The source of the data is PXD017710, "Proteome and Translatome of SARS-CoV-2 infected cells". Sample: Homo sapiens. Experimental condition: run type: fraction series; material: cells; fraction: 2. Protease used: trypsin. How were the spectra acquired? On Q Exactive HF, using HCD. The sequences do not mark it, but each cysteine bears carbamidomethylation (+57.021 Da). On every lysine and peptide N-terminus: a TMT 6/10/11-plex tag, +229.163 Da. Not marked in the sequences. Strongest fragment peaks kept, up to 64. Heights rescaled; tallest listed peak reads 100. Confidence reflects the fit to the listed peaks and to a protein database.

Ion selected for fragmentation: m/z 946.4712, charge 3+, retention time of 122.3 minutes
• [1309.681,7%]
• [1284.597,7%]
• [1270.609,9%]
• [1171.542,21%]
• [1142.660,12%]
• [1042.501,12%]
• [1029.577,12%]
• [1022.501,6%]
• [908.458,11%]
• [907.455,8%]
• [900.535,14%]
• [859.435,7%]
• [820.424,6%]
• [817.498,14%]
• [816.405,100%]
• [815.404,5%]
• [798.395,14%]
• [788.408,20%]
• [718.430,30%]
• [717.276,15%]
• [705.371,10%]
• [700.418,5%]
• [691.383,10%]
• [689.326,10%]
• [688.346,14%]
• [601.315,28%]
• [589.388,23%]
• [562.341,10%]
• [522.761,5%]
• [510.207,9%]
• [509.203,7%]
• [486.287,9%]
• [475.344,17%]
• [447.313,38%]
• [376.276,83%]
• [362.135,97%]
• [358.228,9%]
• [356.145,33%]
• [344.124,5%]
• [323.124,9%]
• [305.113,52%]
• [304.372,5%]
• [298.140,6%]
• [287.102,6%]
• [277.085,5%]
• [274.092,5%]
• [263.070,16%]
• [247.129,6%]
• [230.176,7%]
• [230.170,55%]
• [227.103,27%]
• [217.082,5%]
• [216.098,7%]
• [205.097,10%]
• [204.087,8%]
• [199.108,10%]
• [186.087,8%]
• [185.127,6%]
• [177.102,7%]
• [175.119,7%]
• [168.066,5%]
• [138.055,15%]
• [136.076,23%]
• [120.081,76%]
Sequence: QQDSQPEEVM(ox)DVLEM(ox)VENVK
P(correct): 99%
Close rivals: none found
Modifications: oxidation on M10 and oxidation on M15 | Monoisotopic mass: 2836.3876 Da | Intensity explained: 48% | Bonds covered: 13 of 19 | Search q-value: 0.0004 | Protein: Pinin (PNN, Q9H307) | Location: 378-397 | Organism: Homo sapiens | Observed mass: 2836.392 Da | Order not shown by the fragments: P6-E7, M10-M15
Fragment ions: 230.170 is intact tag, 356.145 is int. PEE, 358.228 is b1, 376.276 is y1, 475.344 is y2, 486.287 is b2, 589.388 is y3, 601.315 is b3, 688.346 is b4, 700.418 is y4-H2O, 717.276 is int. PEEVM(ox)D, 718.430 is y4, 788.408 is a5, 798.395 is b5-H2O, 816.405 is b5, 817.498 is y5, 900.535 is y6-CH4SO, 1029.577 is y7-CH4SO, 1042.501 is b7, 1142.660 is y8-CH4SO, 1171.542 is b8, 1270.609 is b9